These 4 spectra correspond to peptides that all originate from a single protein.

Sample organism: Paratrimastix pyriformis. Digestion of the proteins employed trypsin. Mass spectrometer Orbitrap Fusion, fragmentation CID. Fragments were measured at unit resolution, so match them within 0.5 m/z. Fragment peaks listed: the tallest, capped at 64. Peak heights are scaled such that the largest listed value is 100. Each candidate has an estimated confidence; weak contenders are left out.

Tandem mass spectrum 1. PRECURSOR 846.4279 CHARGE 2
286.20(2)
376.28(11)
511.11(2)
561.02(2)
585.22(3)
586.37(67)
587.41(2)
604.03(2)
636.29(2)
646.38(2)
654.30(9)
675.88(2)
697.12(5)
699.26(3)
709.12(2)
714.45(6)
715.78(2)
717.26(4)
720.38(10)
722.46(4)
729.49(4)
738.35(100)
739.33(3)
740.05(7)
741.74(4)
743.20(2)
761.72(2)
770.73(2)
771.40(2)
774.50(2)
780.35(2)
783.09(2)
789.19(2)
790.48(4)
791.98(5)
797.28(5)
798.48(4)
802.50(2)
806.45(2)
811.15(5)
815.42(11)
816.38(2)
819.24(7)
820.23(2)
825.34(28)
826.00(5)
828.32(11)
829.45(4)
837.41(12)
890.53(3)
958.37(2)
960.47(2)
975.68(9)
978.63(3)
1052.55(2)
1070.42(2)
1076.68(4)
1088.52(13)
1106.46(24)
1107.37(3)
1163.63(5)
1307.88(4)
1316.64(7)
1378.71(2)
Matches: {"DTPAGSSTC[+57.0215]TQPLK[+229.1629]": "99%"}
What each peak is:
286.20(2) (a3)
376.28(11) (y1)
511.11(2) (b6-H2O)
561.02(2) (?)
585.22(3) (?)
586.37(67) (y3)
587.41(2) (y3 isotope)
604.03(2) (?)
636.29(2) (?)
646.38(2) (?)
654.30(9) (y10 2+)
675.88(2) (?)
697.12(5) (?)
699.26(3) (b8-H2O)
709.12(2) (?)
714.45(6) (y4)
715.78(2) (?)
717.26(4) (b8)
720.38(10) (?)
722.46(4) (?)
729.49(4) (?)
738.35(100) (y12 2+)
739.33(3) (?)
740.05(7) (?)
741.74(4) (?)
743.20(2) (?)
761.72(2) (?)
770.73(2) (?)
771.40(2) (?)
774.50(2) (?)
780.35(2) (?)
783.09(2) (?)
789.19(2) (?)
790.48(4) (?)
791.98(5) (?)
797.28(5) (?)
798.48(4) (?)
802.50(2) (?)
806.45(2) (?)
811.15(5) (?)
815.42(11) (y5)
816.38(2) (y5 isotope)
819.24(7) (?)
820.23(2) (?)
825.34(28) (?)
826.00(5) (?)
828.32(11) (?)
829.45(4) (?)
837.41(12) (prec-H2O 2+)
890.53(3) (?)
958.37(2) (?)
960.47(2) (?)
975.68(9) (y6)
978.63(3) (?)
1052.55(2) (?)
1070.42(2) (?)
1076.68(4) (y7)
1088.52(13) (b11-H2O)
1106.46(24) (b11)
1107.37(3) (b11 isotope)
1163.63(5) (y8)
1307.88(4) (?)
1316.64(7) (b13)
1378.71(2) (?)

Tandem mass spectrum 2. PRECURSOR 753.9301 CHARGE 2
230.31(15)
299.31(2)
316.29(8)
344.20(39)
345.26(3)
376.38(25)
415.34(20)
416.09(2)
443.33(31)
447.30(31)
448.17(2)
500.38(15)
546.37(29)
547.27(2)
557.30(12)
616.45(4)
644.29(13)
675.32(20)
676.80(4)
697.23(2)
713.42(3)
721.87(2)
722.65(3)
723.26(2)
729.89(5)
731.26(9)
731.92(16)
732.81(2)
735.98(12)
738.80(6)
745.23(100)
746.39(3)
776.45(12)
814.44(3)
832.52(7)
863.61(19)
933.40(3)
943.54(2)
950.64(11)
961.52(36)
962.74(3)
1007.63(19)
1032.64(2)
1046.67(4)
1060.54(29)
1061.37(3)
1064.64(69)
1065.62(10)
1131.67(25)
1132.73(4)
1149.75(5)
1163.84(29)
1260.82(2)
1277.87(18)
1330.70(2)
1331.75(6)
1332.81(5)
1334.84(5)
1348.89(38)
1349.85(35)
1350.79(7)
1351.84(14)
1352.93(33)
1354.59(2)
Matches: {"[+229.1629]-NVGGSSTEVAK[+229.1629]": "99%"}
What each peak is:
230.31(15) (?)
299.31(2) (?)
316.29(8) (a1)
344.20(39) (b1)
345.26(3) (?)
376.38(25) (y1)
415.34(20) (a2)
416.09(2) (?)
443.33(31) (b2)
447.30(31) (y2)
448.17(2) (y2 isotope)
500.38(15) (b3)
546.37(29) (y3)
547.27(2) (y3 isotope)
557.30(12) (b4)
616.45(4) (a5)
644.29(13) (b5)
675.32(20) (y4)
676.80(4) (?)
697.23(2) (?)
713.42(3) (b6-H2O)
721.87(2) (?)
722.65(3) (?)
723.26(2) (?)
729.89(5) (?)
731.26(9) (b6)
731.92(16) (?)
732.81(2) (?)
735.98(12) (?)
738.80(6) (?)
745.23(100) (prec-H2O 2+)
746.39(3) (?)
776.45(12) (y5)
814.44(3) (b7-H2O)
832.52(7) (b7)
863.61(19) (y6)
933.40(3) (?)
943.54(2) (b8-H2O)
950.64(11) (y7)
961.52(36) (b8)
962.74(3) (?)
1007.63(19) (y8)
1032.64(2) (a9)
1046.67(4) (y9-H2O)
1060.54(29) (b9)
1061.37(3) (b9 isotope)
1064.64(69) (y9)
1065.62(10) (y9 isotope)
1131.67(25) (b10)
1132.73(4) (b10 isotope)
1149.75(5) (?)
1163.84(29) (y10)
1260.82(2) (?)
1277.87(18) (?)
1330.70(2) (?)
1331.75(6) (?)
1332.81(5) (?)
1334.84(5) (?)
1348.89(38) (?)
1349.85(35) (?)
1350.79(7) (?)
1351.84(14) (?)
1352.93(33) (?)
1354.59(2) (?)

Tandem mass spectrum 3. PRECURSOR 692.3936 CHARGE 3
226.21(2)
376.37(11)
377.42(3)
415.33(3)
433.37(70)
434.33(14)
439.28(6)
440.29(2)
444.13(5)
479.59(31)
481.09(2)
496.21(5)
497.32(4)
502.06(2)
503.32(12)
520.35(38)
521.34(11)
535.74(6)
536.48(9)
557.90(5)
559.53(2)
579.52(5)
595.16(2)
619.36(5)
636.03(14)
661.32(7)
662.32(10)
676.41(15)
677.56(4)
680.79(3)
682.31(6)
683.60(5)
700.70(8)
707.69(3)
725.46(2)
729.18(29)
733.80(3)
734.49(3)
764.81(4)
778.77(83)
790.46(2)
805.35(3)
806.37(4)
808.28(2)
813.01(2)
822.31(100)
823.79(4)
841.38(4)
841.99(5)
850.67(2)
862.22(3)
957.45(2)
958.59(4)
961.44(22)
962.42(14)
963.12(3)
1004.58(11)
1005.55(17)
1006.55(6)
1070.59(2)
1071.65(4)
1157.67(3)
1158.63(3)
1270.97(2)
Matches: {"[+229.1629]-SIDTTDVPVIEGVSGK[+229.1629]": "99%"}
What each peak is:
226.21(2) (?)
376.37(11) (y1)
377.42(3) (y1 isotope)
415.33(3) (y2-H2O)
433.37(70) (y2)
434.33(14) (y2 isotope)
439.28(6) (?)
440.29(2) (?)
444.13(5) (?)
479.59(31) (?)
481.09(2) (?)
496.21(5) (?)
497.32(4) (?)
502.06(2) (?)
503.32(12) (y3-NH3)
520.35(38) (y3)
521.34(11) (y3 isotope)
535.74(6) (?)
536.48(9) (?)
557.90(5) (y9 2+)
559.53(2) (?)
579.52(5) (b9 2+)
595.16(2) (?)
619.36(5) (y4)
636.03(14) (b10 2+)
661.32(7) (?)
662.32(10) (?)
676.41(15) (y5)
677.56(4) (y5 isotope)
680.79(3) (?)
682.31(6) (?)
683.60(5) (?)
700.70(8) (?)
707.69(3) (?)
725.46(2) (?)
729.18(29) (b12 2+)
733.80(3) (?)
734.49(3) (?)
764.81(4) (?)
778.77(83) (b13 2+)
790.46(2) (?)
805.35(3) (y6)
806.37(4) (?)
808.28(2) (?)
813.01(2) (?)
822.31(100) (b14 2+)
823.79(4) (?)
841.38(4) (?)
841.99(5) (?)
850.67(2) (b15 2+)
862.22(3) (?)
957.45(2) (?)
958.59(4) (?)
961.44(22) (b7)
962.42(14) (b7 isotope)
963.12(3) (?)
1004.58(11) (?)
1005.55(17) (?)
1006.55(6) (?)
1070.59(2) (?)
1071.65(4) (?)
1157.67(3) (b9)
1158.63(3) (b9 isotope)
1270.97(2) (?)

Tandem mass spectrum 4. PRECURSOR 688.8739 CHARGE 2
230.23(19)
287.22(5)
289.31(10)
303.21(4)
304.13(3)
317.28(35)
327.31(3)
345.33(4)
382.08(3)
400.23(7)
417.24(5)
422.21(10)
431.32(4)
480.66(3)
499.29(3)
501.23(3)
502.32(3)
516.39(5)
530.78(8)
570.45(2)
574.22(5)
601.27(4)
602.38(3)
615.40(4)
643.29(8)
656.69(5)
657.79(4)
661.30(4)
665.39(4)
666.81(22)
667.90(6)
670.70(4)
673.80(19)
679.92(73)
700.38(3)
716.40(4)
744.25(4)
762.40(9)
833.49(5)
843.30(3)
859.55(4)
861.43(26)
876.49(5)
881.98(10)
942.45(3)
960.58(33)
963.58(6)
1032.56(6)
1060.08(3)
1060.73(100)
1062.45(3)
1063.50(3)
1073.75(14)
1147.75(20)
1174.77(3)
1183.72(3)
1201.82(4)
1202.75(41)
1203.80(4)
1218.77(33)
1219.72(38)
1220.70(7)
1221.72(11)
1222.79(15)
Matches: {"[+229.1629]-SPSC[+57.0215]TVVLER": "99%"}
What each peak is:
230.23(19) (?)
287.22(5) (y2-NH3)
289.31(10) (a1)
303.21(4) (?)
304.13(3) (?)
317.28(35) (b1)
327.31(3) (?)
345.33(4) (?)
382.08(3) (?)
400.23(7) (y3-NH3)
417.24(5) (y3)
422.21(10) (?)
431.32(4) (?)
480.66(3) (?)
499.29(3) (y4-NH3)
501.23(3) (b3)
502.32(3) (?)
516.39(5) (y4)
530.78(8) (?)
570.45(2) (?)
574.22(5) (?)
601.27(4) (?)
602.38(3) (?)
615.40(4) (y5)
643.29(8) (b4-H2O)
656.69(5) (?)
657.79(4) (?)
661.30(4) (b4)
665.39(4) (?)
666.81(22) (?)
667.90(6) (?)
670.70(4) (?)
673.80(19) (?)
679.92(73) (prec-H2O 2+)
700.38(3) (?)
716.40(4) (y6)
744.25(4) (?)
762.40(9) (b5)
833.49(5) (a6)
843.30(3) (?)
859.55(4) (y7-NH3)
861.43(26) (b6)
876.49(5) (y7)
881.98(10) (?)
942.45(3) (?)
960.58(33) (b7)
963.58(6) (y8)
1032.56(6) (?)
1060.08(3) (?)
1060.73(100) (y9)
1062.45(3) (?)
1063.50(3) (?)
1073.75(14) (b8)
1147.75(20) (?)
1174.77(3) (?)
1183.72(3) (?)
1201.82(4) (?)
1202.75(41) (b9)
1203.80(4) (b9 isotope)
1218.77(33) (?)
1219.72(38) (?)
1220.70(7) (?)
1221.72(11) (?)
1222.79(15) (?)

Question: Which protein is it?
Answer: Tenascin (PAPYR_951, A0ABQ8UT77).